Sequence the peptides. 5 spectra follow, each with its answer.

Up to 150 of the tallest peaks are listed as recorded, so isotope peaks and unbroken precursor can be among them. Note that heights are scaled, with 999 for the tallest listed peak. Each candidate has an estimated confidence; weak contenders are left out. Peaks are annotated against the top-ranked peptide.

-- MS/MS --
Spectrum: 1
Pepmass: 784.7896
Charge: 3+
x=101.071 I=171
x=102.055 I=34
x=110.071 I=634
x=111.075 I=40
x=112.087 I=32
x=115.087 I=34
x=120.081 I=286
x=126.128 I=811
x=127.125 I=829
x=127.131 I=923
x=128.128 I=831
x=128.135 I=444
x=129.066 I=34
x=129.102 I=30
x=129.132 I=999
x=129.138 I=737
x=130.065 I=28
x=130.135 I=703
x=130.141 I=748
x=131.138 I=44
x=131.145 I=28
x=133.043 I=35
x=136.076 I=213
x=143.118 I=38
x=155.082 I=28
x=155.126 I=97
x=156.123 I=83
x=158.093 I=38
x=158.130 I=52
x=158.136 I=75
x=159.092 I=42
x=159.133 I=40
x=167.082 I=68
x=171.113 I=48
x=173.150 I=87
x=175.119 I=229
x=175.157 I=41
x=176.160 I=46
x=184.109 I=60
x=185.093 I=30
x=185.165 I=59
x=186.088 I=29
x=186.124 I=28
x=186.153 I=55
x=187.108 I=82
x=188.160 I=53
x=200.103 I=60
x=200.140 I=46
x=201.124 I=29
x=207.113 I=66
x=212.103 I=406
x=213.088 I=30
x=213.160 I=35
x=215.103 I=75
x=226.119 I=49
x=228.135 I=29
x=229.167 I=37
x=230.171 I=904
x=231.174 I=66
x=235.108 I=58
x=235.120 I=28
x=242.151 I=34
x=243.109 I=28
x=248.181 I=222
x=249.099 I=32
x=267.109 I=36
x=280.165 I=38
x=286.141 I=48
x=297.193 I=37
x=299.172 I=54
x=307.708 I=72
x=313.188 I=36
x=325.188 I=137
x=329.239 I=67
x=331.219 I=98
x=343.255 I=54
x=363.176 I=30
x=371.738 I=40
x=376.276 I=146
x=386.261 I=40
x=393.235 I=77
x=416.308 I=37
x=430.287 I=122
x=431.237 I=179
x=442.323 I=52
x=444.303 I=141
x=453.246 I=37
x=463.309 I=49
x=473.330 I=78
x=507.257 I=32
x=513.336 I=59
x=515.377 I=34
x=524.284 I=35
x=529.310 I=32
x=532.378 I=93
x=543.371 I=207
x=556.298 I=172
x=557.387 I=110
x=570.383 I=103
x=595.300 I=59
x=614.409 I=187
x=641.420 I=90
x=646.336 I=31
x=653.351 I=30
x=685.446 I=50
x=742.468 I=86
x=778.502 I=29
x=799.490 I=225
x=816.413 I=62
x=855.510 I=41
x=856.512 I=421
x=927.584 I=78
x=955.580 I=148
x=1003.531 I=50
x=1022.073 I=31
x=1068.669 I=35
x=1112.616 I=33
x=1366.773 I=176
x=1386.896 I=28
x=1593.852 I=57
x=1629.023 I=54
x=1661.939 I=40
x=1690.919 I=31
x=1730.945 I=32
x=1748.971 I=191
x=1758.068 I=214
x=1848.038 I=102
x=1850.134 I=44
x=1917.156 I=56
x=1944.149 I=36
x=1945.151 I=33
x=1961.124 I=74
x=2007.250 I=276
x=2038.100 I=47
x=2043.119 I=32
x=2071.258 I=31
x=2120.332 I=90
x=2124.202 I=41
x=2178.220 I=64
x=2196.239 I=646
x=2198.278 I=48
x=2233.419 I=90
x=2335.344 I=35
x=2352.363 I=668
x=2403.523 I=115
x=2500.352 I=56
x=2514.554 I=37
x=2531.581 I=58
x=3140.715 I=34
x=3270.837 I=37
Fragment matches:
mz,ion
175.119,y1
595.300,y4
1386.896,b6
1629.023,b8
1758.068,b9
1944.149,b10
158.093,y1-NH3
331.219,a1
2352.363,precursor
102.055,immonium E
112.087,immonium R-NH3
136.076,immonium Y
159.092,immonium W
230.171,whole tag
126.128,reporter
127.125,reporter
127.131,reporter
128.128,reporter
128.135,reporter
129.132,reporter
129.138,reporter
130.135,reporter
130.141,reporter
131.138,reporter
131.145,reporter
231.174,whole tag 13C
1945.151,b10 13C
Peptide candidates: {"[TMT6plex]-EK[TMT6plex]AIK[TMT6plex]ELEEWYAR": "90%"}
Matched intensity: 49%
Taxon: Homo sapiens
Observed mass: 2351.347 Da
Order not shown by the fragments: E1-E6, L7-E8, Y11-A12

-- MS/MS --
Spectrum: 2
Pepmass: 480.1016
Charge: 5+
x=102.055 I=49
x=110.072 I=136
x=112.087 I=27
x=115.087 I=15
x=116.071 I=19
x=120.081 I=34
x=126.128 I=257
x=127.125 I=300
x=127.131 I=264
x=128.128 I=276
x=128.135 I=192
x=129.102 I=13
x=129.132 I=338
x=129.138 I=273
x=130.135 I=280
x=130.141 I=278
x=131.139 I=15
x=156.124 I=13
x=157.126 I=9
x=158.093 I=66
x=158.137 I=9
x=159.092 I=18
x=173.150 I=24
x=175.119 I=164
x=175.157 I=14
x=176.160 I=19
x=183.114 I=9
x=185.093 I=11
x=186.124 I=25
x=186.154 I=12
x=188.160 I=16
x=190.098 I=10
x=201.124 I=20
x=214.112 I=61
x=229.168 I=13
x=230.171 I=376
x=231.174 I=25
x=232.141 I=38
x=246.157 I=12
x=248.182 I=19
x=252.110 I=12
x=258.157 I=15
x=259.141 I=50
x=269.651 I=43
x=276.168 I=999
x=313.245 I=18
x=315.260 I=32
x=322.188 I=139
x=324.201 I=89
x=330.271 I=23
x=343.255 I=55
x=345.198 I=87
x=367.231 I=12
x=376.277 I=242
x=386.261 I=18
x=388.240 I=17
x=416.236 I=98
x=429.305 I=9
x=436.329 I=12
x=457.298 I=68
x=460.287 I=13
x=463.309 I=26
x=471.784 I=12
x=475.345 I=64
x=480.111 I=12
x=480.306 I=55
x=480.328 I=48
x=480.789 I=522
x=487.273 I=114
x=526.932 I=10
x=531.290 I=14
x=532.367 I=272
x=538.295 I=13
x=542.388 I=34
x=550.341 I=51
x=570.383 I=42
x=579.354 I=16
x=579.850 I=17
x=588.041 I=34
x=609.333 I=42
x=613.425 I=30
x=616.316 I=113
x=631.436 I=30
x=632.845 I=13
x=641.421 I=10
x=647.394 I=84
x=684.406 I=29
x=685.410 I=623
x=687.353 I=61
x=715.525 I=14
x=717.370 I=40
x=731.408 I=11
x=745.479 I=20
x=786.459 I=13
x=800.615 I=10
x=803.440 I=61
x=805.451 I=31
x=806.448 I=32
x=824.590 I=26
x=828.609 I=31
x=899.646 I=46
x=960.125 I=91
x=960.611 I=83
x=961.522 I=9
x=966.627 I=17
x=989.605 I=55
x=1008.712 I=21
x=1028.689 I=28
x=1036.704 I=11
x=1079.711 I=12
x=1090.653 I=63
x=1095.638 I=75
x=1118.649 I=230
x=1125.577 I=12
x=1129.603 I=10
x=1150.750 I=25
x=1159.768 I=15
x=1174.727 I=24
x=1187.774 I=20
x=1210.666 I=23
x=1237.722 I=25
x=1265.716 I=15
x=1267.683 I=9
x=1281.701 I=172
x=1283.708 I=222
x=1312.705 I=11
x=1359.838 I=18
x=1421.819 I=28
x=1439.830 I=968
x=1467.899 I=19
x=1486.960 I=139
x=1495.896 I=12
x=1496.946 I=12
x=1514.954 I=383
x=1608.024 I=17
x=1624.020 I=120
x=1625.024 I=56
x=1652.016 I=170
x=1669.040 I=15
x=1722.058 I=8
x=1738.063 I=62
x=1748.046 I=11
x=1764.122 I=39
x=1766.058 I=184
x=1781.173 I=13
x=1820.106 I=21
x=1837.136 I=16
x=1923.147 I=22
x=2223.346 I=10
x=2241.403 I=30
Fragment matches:
mz,ion
376.277,y1
475.345,y2
532.367,y3
631.436,y4
745.479,y5
1781.173,y10
345.198,b1
416.236,b2
487.273,b3
616.316,b4
687.353,b5
579.354,b7^2
1514.954,b8
1652.016,b9
1766.058,b10
613.425,y4-H2O
1496.946,b8-H2O
1748.046,b10-H2O
388.240,a2
1486.960,a8
1624.020,a9
1738.063,a10
542.388,internal AIK[TMT6plex]
828.609,internal IK[TMT6plex]K[TMT6plex]
899.646,internal AIK[TMT6plex]K[TMT6plex]
966.627,internal K[TMT6plex]K[TMT6plex]HN
102.055,immonium E
110.072,immonium H
230.171,whole tag
126.128,reporter
127.125,reporter
127.131,reporter
128.128,reporter
128.135,reporter
129.132,reporter
129.138,reporter
130.135,reporter
130.141,reporter
131.139,reporter
231.174,whole tag 13C
1625.024,a9 13C
Peptide candidates: {"[TMT6plex]-DAAEAIK[TMT6plex]K[TMT6plex]HNVGVK[TMT6plex]": "99%"}
Matched intensity: 45%
Taxon: Homo sapiens
Observed mass: 2395.472 Da
Order not shown by the fragments: I6-K7

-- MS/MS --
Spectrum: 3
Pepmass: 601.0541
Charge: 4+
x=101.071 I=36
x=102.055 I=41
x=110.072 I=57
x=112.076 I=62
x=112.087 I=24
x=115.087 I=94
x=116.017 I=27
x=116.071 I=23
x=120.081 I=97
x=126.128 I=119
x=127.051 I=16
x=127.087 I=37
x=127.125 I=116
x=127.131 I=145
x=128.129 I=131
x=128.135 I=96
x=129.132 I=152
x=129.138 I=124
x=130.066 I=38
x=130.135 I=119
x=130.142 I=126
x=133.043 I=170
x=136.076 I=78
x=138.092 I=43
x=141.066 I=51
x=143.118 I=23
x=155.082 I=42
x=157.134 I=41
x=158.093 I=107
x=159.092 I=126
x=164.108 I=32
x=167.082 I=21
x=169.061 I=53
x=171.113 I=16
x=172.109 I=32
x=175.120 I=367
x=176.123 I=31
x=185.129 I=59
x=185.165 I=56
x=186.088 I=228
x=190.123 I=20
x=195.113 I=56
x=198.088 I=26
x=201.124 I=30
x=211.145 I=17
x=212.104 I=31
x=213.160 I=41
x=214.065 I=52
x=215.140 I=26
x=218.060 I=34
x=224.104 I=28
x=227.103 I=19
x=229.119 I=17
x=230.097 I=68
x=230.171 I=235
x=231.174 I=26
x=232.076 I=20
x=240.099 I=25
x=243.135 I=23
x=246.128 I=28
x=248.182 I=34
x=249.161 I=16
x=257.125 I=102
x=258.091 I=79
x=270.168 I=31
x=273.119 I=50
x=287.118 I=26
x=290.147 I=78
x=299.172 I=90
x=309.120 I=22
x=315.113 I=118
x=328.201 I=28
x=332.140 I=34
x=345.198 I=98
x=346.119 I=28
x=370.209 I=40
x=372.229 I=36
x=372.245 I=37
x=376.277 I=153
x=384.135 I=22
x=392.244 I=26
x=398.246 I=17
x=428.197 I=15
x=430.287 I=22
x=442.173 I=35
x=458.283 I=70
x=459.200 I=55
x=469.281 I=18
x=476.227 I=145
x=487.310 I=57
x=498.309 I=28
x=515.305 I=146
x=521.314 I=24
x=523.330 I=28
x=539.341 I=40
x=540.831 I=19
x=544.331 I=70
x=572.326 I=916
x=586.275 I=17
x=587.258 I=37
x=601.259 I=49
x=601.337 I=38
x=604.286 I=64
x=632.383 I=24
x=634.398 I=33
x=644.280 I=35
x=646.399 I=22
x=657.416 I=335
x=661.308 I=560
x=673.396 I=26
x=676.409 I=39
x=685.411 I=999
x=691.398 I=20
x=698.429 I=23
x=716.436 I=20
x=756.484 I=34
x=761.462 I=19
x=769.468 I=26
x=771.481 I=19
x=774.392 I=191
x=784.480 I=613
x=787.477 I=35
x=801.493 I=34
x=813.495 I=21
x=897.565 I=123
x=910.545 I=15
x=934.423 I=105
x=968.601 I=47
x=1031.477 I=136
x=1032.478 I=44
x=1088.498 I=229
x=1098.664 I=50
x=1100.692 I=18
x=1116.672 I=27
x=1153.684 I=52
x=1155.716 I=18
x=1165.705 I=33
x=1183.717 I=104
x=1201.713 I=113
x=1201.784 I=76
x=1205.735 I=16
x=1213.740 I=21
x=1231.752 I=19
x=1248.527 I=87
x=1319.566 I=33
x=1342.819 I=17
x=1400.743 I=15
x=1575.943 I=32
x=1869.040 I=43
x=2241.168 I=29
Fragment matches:
mz,ion
175.120,y1
290.147,y2
476.227,y3
604.286,y4
661.308,y5
774.392,y6
934.423,y7
1031.477,y8
1088.498,y9
1248.527,y10
1319.566,y11
345.198,b1
458.283,b2
515.305,b3
572.326,b4
685.411,b5
784.480,b6
897.565,b7
968.601,b8
1153.684,b10
158.093,y1-NH3
273.119,y2-NH3
459.200,y3-NH3
586.275,y4-H2O
587.258,y4-NH3
644.280,y5-NH3
430.287,a2
487.310,a3
544.331,a4
657.416,a5
756.484,a6
127.087,internal GP-CO
143.118,internal LG-CO
155.082,internal GP
157.134,internal LA-CO
171.113,internal LG
185.129,internal LA
185.165,internal IV-CO
186.088,internal AN
213.160,internal IV
218.060,internal C[Carbamidomethyl]G
230.097,internal PC[Carbamidomethyl]-CO
232.076,internal AC[Carbamidomethyl]
257.125,internal ANA
258.091,internal PC[Carbamidomethyl]
299.172,internal LAN
315.113,internal C[Carbamidomethyl]GP
346.119,internal NAC[Carbamidomethyl]
370.209,internal LANA
428.197,internal GPC[Carbamidomethyl]I
101.071,immonium Q
112.087,immonium R-NH3
133.043,immonium C(cam)
159.092,immonium W
230.171,whole tag
126.128,reporter
127.125,reporter
127.131,reporter
128.129,reporter
128.135,reporter
129.132,reporter
129.138,reporter
130.135,reporter
130.142,reporter
176.123,y1 13C
231.174,whole tag 13C
1032.478,y8 13C
Peptide candidates: {"[TMT6plex]-DLGGIVLANAC[Carbamidomethyl]GPC[Carbamidomethyl]IGQWDR": "99%"}
Matched intensity: 75%
Taxon: Homo sapiens
Observed mass: 2400.187 Da
Order not shown by the fragments: none

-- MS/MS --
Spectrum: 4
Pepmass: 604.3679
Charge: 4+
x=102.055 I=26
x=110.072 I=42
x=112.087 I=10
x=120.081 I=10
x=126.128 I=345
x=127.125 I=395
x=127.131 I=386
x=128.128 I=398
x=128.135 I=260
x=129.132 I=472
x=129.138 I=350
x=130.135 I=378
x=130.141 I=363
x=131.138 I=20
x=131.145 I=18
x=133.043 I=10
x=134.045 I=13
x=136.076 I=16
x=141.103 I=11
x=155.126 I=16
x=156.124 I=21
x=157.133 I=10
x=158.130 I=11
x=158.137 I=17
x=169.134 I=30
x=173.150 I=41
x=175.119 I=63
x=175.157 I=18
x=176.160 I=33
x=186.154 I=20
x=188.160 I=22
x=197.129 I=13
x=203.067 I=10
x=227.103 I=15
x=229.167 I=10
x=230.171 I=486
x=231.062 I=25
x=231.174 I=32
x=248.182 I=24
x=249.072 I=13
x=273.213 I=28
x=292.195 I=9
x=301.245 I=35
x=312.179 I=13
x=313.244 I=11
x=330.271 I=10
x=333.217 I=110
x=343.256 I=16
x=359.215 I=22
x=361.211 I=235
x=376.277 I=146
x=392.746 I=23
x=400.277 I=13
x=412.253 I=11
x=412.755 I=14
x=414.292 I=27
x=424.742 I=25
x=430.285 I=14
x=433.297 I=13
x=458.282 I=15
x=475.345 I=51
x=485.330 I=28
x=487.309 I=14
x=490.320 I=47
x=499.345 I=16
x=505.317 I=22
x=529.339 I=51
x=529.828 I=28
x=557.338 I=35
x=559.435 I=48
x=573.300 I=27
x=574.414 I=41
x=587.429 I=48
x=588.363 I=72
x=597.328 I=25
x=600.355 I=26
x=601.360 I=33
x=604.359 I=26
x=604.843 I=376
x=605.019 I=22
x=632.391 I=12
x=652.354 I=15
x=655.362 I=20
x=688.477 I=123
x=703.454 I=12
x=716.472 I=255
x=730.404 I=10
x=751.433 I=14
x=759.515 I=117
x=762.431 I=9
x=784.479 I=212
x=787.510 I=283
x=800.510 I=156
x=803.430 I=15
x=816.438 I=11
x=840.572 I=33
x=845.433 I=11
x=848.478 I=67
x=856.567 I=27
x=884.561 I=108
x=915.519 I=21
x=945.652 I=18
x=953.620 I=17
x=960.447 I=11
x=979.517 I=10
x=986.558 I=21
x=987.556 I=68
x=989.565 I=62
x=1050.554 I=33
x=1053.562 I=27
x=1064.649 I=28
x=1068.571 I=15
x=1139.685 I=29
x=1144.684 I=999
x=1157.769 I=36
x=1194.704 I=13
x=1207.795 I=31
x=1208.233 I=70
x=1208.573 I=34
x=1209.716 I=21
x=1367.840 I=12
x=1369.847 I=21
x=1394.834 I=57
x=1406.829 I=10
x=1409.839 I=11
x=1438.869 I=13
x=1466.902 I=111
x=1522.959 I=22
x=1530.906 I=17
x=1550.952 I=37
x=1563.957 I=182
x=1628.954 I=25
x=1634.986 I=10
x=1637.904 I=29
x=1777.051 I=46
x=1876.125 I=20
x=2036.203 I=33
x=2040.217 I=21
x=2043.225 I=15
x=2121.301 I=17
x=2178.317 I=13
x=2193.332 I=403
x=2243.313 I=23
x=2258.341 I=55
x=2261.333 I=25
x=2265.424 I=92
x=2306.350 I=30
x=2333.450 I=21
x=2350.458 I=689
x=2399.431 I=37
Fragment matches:
mz,ion
376.277,y1
475.345,y2
574.414,y3
703.454,y4
800.510,y5
1157.769,y6
1530.906,y9
587.429,b1
716.472,b2
787.510,b3
884.561,b4
1369.847,y8-CH4SO
1466.902,y9-CH4SO
1563.957,y10-CH4SO
1634.986,y11-CH4SO
1064.649,b6-CH4SO
1550.952,b8-CH4SO
1777.051,b10-CH4SO
1876.125,b11-CH4SO
559.435,a1
688.477,a2
759.515,a3
856.567,a4
102.055,immonium E
230.171,whole tag
126.128,reporter
127.125,reporter
127.131,reporter
128.128,reporter
128.135,reporter
129.132,reporter
129.138,reporter
130.135,reporter
130.141,reporter
131.138,reporter
131.145,reporter
231.174,whole tag 13C
Peptide candidates: {"[TMT6plex]-K[TMT6plex]EAPPM[Oxidation]EK[TMT6plex]PEVVK[TMT6plex]": "99%"}
Matched intensity: 51%
Taxon: Homo sapiens
Observed mass: 2413.442 Da
Order not shown by the fragments: P5-E7

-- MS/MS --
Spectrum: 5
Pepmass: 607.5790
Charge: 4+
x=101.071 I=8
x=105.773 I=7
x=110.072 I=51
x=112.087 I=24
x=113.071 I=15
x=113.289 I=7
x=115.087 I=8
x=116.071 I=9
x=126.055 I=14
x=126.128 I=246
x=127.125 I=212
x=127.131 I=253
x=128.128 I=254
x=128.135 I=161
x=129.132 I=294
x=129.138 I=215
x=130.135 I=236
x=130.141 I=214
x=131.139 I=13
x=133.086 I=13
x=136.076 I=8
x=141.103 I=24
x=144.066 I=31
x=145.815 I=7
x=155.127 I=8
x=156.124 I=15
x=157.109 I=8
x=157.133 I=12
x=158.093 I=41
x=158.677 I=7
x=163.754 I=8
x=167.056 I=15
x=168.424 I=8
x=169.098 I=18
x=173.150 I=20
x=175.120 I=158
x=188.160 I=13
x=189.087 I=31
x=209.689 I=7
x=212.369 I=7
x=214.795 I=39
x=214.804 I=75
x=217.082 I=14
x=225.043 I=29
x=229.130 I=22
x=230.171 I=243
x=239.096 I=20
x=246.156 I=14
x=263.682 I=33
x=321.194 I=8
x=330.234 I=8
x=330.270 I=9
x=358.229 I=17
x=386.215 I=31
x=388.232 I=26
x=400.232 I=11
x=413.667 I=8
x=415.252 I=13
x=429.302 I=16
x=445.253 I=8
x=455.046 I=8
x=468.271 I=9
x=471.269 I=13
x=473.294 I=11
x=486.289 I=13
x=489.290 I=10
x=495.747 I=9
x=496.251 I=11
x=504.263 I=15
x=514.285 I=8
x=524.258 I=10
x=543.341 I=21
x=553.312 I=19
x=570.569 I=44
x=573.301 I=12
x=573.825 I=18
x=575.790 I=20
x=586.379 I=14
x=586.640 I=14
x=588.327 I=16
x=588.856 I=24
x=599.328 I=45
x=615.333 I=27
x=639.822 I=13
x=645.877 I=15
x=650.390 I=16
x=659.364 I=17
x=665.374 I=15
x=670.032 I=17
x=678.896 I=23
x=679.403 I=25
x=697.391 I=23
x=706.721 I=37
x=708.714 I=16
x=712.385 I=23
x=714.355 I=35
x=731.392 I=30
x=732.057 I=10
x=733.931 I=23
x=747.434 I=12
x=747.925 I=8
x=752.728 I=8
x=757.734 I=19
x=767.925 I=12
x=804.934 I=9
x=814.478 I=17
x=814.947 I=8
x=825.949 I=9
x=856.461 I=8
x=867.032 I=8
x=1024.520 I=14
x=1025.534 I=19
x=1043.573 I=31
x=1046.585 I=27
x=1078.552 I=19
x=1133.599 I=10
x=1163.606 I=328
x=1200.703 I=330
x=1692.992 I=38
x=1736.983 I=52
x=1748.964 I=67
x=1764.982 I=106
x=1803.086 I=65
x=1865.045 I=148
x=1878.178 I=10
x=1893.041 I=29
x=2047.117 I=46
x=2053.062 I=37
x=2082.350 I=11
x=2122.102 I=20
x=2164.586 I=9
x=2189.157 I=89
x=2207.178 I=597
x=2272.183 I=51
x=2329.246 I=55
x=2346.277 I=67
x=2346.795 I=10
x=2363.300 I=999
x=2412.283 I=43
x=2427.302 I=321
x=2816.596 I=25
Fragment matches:
mz,ion
175.120,y1
246.156,y2
388.232,y4
358.229,b1
486.289,b2
615.333,b3
543.341,b5^2
1200.703,b6
650.390,b7^2
678.896,b8^2
747.434,b9^2
1764.982,b11
1893.041,b12
157.109,y1-H2O
158.093,y1-NH3
229.130,y2-NH3
471.269,y5-CH4SO
599.328,y6-CH4SO
714.355,y7-CH4SO
1163.606,y11-CH4SO
2053.062,y16-NH3
2047.117,b14-CH4SO
330.234,a1
1736.983,a11
1865.045,a12
2427.302,precursor
101.071,immonium Q
110.072,immonium H
112.087,immonium R-NH3
230.171,whole tag
126.128,reporter
127.125,reporter
127.131,reporter
128.128,reporter
128.135,reporter
129.132,reporter
129.138,reporter
130.135,reporter
130.141,reporter
131.139,reporter
679.403,b8^2 13C
Peptide candidates: {"[TMT6plex]-QQELK[TMT6plex]DVGHRDQM[Oxidation]AAAR": "99%"}
Matched intensity: 55%
Taxon: Homo sapiens
Observed mass: 2426.287 Da
Order not shown by the fragments: L4-K5, R10-D11

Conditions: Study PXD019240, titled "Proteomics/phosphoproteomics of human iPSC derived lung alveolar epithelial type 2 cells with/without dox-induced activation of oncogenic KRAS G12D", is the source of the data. Species sampled: Homo sapiens. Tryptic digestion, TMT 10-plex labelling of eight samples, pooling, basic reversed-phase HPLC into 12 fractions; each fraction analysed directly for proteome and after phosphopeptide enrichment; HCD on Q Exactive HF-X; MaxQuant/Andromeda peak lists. For digestion, trypsin was used. Run on Q Exactive HF-X. Processing: isotope clusters collapsed and converted to charge 1; other peaks left as measured.